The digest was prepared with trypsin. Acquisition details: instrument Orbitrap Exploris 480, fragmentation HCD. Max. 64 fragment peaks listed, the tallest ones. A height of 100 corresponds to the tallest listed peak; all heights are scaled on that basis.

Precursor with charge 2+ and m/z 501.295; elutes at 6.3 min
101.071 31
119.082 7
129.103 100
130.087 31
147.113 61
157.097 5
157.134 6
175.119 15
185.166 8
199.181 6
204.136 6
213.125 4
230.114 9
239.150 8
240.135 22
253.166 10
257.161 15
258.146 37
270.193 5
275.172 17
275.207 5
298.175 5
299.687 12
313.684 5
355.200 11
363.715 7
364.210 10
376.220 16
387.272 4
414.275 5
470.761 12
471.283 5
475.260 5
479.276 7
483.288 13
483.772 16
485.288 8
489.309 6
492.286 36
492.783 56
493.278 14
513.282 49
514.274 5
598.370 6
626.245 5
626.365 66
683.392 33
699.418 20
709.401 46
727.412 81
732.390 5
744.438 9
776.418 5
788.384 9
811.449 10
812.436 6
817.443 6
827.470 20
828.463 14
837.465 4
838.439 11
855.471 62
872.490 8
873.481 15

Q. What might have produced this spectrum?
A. LRNELTQK
Chance of being right: 98%

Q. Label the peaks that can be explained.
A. 147.11 [y(1)], 275.17 [y(2)], 376.22 [y(3)], 489.31 [y(4)], 732.39 [y(6)], 270.19 [b(2)], 513.28 [b(4)], 626.37 [b(5)], 313.68 [b(5)^2+], 727.41 [b(6)], 364.21 [b(6)^2+], 855.47 [b(7)], 129.10 [y(1)-H2O], 130.09 [y(1)-NH3], 257.16 [y(2)-H2O], 258.15 [y(2)-NH3], 253.17 [b(2)-NH3], 709.40 [b(6)-H2O], 837.47 [b(7)-H2O], 838.44 [b(7)-NH3], 485.29 [a(4)], 598.37 [a(5)], 699.42 [a(6)], 827.47 [a(7)], 492.29 [precursor-H2O^2+], 492.78 [precursor-NH3^2+], 230.11 [int(TQ)], 101.07 [Imm-Q]

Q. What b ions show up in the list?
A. b2, b4, b5, b6 and b7.

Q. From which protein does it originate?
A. Helicase domain/SNF2 protein (DEACI_1508, A0A8S0Y2I5), residues 94 to 101.

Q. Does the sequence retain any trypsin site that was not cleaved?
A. Yes; the enzyme missed 1, after R2.

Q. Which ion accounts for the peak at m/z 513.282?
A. m/z 513.282 is b(4): the first 4 residues (LRNE), charge 1+.